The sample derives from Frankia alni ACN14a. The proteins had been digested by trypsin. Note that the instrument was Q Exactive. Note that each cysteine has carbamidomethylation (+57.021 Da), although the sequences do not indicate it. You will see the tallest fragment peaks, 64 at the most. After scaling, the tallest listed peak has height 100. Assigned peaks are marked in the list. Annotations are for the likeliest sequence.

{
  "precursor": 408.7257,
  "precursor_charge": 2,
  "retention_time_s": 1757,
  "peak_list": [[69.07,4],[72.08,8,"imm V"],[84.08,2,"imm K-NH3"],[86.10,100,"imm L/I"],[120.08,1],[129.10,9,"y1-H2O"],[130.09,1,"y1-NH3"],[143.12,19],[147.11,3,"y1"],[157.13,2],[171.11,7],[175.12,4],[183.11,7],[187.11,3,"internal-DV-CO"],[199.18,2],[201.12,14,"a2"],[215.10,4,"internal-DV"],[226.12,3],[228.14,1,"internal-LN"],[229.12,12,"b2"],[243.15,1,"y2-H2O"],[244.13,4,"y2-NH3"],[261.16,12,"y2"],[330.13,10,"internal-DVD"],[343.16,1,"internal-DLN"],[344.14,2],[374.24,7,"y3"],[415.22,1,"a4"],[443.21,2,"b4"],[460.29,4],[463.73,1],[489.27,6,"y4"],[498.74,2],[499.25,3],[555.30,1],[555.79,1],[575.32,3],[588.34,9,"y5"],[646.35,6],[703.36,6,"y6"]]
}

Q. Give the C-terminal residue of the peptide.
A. Lysine, K.

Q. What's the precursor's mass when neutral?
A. Result 815.437 Da; calc: (m/z − 1.00728) × 2.

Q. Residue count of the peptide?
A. Its length is 7 residues.

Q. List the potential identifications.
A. IDVDLNK
Reliability: secure

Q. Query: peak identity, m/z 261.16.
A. mz=261.16; ion=y2; description=the last 2 residues (NK), charge 1+